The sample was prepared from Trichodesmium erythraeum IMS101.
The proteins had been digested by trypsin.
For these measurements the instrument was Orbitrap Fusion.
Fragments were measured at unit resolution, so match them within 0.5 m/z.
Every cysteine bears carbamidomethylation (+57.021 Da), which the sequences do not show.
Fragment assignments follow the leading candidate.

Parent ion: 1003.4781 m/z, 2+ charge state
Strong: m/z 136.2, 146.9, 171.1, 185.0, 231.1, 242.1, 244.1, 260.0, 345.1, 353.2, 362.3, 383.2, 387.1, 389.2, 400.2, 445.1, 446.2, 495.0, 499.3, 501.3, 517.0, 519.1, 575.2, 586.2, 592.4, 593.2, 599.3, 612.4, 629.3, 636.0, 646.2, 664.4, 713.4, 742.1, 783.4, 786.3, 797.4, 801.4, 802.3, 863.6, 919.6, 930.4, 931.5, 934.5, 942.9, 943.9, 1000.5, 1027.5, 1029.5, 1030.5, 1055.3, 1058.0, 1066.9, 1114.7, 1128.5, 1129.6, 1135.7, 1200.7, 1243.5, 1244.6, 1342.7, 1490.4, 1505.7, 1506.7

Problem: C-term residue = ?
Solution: Arginine [R].

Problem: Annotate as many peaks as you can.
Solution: 400.2: y3 +PQR; 501.3: y4 +T; 629.3: y6 +GA; 801.4: y8 +GD; 930.4: y9 +E; 1029.5: y10 +V; 1128.5: y11 +V; 1243.5: y12 +D; 1342.7: y13 +V; 1505.7: y14 +Y; 260.0: b3 +DSG; 664.4: b6 +LQY; 383.2: y3-NH3; 612.4: y6-NH3; 783.4: y8-H2O; 185.0: b2-H2O; 242.1: b3-H2O; 646.2: b6-H2O; 136.2: imm. Y; 931.5: y9 13C; 1030.5: y10 13C; 1506.7: y14 13C

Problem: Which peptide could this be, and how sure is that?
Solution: DSGLQYVDVVEGDGATPQR
Probability correct: 0.99
Also possible: none in contention

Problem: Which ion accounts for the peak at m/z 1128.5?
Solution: The peak at m/z 1128.5 is assigned to y11, which represents the last 11 residues (VVEGDGATPQR), charge 1+.

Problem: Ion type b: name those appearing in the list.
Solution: b3 and b6.